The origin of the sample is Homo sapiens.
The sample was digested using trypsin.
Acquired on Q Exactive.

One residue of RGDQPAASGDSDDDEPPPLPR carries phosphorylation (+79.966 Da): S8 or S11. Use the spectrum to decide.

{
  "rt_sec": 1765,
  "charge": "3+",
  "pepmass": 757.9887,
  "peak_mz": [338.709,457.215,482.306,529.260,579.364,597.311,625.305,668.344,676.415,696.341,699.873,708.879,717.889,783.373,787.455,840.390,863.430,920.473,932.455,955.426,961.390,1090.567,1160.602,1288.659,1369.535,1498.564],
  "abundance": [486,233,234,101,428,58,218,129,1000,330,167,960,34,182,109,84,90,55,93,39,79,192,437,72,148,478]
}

The location is S11: RGDQPAASGDS(+79.97)DDDEPPPLPR. Take b8 at 783.373, b9 at 840.390 and b10 at 955.426: this evidence fits S11 and not S8.

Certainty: secure
Peak annotations: y6(2+) at 338.709; b4 at 457.215; y4 at 482.306; y5 at 579.364; a6 at 597.311; b6 at 625.305; a7 at 668.344; y6 at 676.415; b7 at 696.341; b8 at 783.373; y7-18 at 787.455; b9 at 840.390; y8 at 920.473; b10 at 955.426; b14-98 at 1369.535; b15-98 at 1498.564